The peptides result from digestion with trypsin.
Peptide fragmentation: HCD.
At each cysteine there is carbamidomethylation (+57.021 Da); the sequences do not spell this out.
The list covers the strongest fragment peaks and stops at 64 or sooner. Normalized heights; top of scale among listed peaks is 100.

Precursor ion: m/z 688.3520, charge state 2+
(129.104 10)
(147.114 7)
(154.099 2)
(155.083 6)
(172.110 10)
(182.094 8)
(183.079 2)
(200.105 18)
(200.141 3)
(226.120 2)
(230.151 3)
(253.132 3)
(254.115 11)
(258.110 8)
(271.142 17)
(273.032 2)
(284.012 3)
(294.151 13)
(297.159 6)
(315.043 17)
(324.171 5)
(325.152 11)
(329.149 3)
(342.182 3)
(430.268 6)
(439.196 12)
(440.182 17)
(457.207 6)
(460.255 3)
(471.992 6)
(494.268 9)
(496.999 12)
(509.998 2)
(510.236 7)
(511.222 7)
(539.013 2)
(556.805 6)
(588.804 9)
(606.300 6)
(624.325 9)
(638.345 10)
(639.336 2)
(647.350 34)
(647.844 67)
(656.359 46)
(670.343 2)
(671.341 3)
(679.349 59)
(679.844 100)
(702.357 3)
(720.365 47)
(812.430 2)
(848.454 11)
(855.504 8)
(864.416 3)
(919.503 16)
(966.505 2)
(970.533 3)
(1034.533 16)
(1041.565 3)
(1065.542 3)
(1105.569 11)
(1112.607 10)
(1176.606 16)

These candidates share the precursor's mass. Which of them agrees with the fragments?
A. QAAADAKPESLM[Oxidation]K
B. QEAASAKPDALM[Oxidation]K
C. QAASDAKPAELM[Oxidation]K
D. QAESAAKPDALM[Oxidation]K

Which one? A, QAAADAKPESLM[Oxidation]K. For the b and y ions, the match counts are 16 for A, 5 for B, 8 for C and 7 for D.

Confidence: very high
Peak identities:
679.844 → prec-NH3++
679.349 → prec-H2O++
720.365 → y6+
656.359 → prec-CH4SO++
200.105 → b2+
271.142 → b3+
440.182 → b5-NH3+
1176.606 → y11+
1034.533 → y9+
919.503 → y8+
294.151 → y2+
439.196 → b5-H2O+
254.115 → b3-NH3+
1105.569 → y10+
848.454 → y7+
325.152 → b4-NH3+
129.104 → y1-H2O+
172.110 → a2+
1112.607 → y11-CH4SO+
588.804 → y11++
624.325 → y12++
494.268 → y4+
855.504 → y8-CH4SO+
182.094 → b2-H2O+
258.110 → AAD internal
147.114 → y1+
511.222 → b6-NH3+
510.236 → b6-H2O+
556.805 → y11-CH4SO++
457.207 → b5+
606.300 → b12-H2O++
430.268 → y4-CH4SO+
324.171 → b4-H2O+
970.533 → y9-CH4SO+
230.151 → y2-CH4SO+
460.255 → y8++
200.141 → AK internal
253.132 → b3-H2O+
702.357 → y6-H2O+
329.149 → AAAD internal
864.416 → b9-H2O+
1065.542 → b11-NH3+
1041.565 → y10-CH4SO+
342.182 → b4+
183.079 → b2-NH3+